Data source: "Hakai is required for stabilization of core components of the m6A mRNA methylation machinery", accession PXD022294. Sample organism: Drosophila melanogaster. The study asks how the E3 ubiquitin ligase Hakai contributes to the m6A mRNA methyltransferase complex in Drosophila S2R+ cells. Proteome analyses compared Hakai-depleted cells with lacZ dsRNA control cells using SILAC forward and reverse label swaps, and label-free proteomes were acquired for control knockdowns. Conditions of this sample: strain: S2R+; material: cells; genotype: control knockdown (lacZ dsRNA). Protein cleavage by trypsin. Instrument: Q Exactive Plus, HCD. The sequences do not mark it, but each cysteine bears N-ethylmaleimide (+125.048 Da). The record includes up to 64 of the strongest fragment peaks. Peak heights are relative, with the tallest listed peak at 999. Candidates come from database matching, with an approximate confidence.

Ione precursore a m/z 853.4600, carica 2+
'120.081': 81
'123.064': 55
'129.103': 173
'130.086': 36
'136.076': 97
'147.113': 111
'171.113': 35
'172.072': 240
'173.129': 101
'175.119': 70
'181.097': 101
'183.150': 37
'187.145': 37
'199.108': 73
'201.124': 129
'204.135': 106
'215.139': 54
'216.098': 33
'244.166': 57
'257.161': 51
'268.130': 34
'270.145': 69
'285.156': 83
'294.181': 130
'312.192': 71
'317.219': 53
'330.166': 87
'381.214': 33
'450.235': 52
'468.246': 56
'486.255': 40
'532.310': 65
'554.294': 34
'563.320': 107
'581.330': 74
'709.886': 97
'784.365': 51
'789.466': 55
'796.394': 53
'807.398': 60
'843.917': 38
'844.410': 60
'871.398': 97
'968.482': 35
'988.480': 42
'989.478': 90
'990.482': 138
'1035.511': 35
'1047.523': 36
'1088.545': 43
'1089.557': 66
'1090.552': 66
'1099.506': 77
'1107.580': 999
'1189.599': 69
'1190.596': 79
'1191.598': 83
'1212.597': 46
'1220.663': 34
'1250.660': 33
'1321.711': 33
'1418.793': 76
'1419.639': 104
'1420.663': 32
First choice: SSLPTIPTISYTVGNR
How sure: probable, 90%
Competing matches: none close
Mods: none
Elemental formula: C75H124N20O25
Precursor mass error: +0.5 ppm
Intensity explained: 36%
Backbone bonds with an ion: 6 of 15
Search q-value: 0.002
Measured neutral mass: 1704.905 Da
Residues the ladder does not order: S1-L3, P7-I9, S10-N15
Ion assignments:
136.076 → Imm-Y
175.119 → y1
270.145 → b3-H2O
294.181 → internal LPT-H2O
312.192 → internal LPT
468.246 → b5-H2O
486.255 → b5
554.294 → y10++
581.330 → b6-H2O
709.886 → y13++
796.394 → y7
1090.552 → y10-NH3
1107.580 → y10
1220.663 → y11
1321.711 → y12